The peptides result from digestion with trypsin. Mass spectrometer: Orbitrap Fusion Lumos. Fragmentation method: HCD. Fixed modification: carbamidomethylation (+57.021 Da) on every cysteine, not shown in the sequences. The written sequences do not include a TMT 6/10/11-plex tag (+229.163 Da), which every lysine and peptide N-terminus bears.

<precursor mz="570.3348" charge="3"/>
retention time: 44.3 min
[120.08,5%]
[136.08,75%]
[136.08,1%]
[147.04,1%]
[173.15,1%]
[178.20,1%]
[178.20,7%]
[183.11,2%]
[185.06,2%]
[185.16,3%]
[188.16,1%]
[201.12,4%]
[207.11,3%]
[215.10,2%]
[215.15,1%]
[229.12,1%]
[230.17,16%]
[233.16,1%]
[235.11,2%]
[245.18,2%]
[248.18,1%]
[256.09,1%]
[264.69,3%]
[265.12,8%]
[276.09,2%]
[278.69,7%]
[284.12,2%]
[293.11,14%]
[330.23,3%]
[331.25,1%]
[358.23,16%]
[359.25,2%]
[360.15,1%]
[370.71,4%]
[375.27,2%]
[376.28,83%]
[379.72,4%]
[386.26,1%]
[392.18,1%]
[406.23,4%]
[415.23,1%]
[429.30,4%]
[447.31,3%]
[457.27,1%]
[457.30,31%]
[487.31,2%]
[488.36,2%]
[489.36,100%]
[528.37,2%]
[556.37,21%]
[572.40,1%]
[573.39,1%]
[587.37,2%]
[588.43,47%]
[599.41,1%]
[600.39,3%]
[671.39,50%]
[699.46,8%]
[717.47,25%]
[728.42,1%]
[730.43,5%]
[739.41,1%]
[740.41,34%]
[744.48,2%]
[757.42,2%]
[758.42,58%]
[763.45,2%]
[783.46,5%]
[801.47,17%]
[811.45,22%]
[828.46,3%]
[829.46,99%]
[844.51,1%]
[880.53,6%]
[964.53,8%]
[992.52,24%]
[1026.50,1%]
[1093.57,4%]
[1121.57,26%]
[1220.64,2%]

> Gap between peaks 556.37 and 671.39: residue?
The distance between the peaks is 115.02, which fits the residue mass of aspartate (D), 115.03.

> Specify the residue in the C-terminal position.
Residue: lysine (K).

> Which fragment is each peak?
376.28 [y1], 489.36 [y2], 245.18 [y2++], 588.43 [y3], 717.47 [y4], 880.53 [y5], 358.23 [b1], 457.30 [b2], 556.37 [b3], 671.39 [b4], 758.42 [b5], 829.46 [b6], 992.52 [b7], 1121.57 [b8], 1220.64 [b9], 359.25 [y1-NH3], 699.46 [y4-H2O], 740.41 [b5-H2O], 811.45 [b6-H2O], 330.23 [a1], 429.30 [a2], 528.37 [a3], 730.43 [a5], 801.47 [a6], 964.53 [a7], 1093.57 [a8], 201.12 [int(EV-CO)], 207.11 [int(AY-CO)], 215.10 [int(VD)], 229.12 [int(EV)], 235.11 [int(AY)], 265.12 [int(YE-CO)], 293.11 [int(YE)], 392.18 [int(YEV)], 136.08 [Y immonium], 230.17 [whole tag]

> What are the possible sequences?
QVVDSAYEVIK, probability 0.99

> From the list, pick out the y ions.
y1, y2, y3, y4 and y5.

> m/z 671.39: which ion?
The identity of the m/z 671.39 peak is b4: the first 4 residues (QVVD), charge 1+.

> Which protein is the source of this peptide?
L-lactate dehydrogenase A chain (Ldha, P06151), residues 233 to 243.